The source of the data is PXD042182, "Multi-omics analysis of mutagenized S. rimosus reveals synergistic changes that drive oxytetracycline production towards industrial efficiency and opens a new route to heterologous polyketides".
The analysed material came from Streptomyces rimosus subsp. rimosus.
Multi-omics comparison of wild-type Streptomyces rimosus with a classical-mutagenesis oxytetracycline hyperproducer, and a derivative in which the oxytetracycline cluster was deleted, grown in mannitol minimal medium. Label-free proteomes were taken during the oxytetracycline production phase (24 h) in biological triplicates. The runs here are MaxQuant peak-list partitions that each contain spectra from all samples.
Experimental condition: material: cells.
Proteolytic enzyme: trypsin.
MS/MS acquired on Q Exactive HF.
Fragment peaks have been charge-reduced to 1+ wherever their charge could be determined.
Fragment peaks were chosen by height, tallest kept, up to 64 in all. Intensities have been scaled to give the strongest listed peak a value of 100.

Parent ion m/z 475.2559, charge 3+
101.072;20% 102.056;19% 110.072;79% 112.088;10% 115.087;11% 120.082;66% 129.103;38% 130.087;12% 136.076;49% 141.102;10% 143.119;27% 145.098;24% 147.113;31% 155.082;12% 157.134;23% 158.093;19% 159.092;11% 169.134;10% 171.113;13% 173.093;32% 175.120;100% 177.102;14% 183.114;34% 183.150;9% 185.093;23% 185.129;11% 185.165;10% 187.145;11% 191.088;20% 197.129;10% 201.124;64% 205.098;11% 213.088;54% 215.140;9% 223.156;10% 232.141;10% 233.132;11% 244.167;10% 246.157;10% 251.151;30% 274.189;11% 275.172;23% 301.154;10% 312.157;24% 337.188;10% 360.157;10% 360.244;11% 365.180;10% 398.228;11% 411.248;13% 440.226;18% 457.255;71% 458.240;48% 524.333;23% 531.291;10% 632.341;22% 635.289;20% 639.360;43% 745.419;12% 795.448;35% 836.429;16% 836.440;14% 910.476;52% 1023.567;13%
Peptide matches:
- EVTALDGVDLHVR, secure, 99%
Elemental formula: C61H102N18O21
Monoisotopic mass: 1422.7467 Da
Intensity explained: 34%
Protein: Methionine import ATP-binding protein MetN (metN, A0ABY3ZA22)
Precursor neutral mass: 1422.746 Da
Residues the ladder does not order: E1-A4, G7-V8
Fragment ions: 102.056 (a1) | 110.072 (immonium H) | 112.088 (immonium R-NH3) | 158.093 (y1-NH3) | 175.120 (y1) | 201.124 (a2) | 274.189 (y2) | 312.157 (b3-H2O) | 398.228 (y7(2+)) | 411.248 (y3) | 524.333 (y4) | 639.360 (y5) | 795.448 (y7) | 910.476 (y8) | 1023.567 (y9)